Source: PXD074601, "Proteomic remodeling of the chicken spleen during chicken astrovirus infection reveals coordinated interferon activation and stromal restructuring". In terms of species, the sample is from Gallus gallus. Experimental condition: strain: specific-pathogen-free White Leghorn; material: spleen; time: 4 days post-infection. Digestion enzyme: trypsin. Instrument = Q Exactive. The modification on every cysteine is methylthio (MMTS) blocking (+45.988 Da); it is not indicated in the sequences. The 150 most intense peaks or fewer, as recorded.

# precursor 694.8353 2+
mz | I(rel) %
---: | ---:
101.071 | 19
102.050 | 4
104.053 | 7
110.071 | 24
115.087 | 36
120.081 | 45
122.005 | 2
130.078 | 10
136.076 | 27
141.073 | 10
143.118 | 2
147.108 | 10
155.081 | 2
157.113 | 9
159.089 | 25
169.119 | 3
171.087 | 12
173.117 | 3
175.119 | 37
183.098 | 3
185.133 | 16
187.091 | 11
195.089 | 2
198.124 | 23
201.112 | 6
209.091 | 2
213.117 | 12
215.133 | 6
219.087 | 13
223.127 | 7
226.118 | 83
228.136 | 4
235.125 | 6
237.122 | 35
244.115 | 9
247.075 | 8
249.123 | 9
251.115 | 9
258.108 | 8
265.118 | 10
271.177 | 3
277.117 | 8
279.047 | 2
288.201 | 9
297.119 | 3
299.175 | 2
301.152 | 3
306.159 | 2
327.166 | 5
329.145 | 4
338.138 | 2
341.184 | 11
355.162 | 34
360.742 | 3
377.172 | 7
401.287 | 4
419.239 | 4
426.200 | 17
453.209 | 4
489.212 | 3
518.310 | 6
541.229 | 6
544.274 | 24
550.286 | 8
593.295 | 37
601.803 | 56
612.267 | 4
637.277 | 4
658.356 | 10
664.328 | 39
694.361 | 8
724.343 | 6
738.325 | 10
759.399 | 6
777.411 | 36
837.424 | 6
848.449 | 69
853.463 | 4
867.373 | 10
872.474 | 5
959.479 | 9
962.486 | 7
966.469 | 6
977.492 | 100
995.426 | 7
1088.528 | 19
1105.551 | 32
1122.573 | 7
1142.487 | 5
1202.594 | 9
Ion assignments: {"175.119": "y(1) +R", "288.201": "y(2) +I", "401.287": "y(3) +L", "550.286": "y(4) +C", "664.328": "y(5) +N", "777.411": "y(6) +I", "848.449": "y(7) +A", "977.492": "y(8) +E", "1105.551": "y(9) +Q", "1202.594": "y(10) +P", "601.803": "y(10)^2", "541.229": "b(5)", "612.267": "b(6) +A", "271.177": "y(2)-NH3", "959.479": "y(8)-H2O", "1088.528": "y(9)-NH3", "544.274": "y(9)-H2O^2", "593.295": "y(10)-NH3^2", "198.124": "int. PQ-CO", "226.118": "int. PQ", "228.136": "int. IN", "258.108": "int. QE", "329.145": "int. QEA", "355.162": "int. PQE", "426.200": "int. PQEA", "101.071": "Q immonium"}
Call: ADPQEAINCLIR [99%]
PTMs: only the fixed ones; Elemental formula: C57H97N17O19S2; Calculated monoisotopic mass: 1387.6588 Da; Precursor error: -2.0 ppm; Share of listed intensity explained: 55%; Cleavages seen: 10 of 11; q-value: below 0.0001; Protein match: NSF attachment protein alpha (NAPA, A0A1D5NUZ0); Protein's organism: Gallus gallus; Neutral mass: 1387.656 Da; Order not shown by the fragments: A1-D2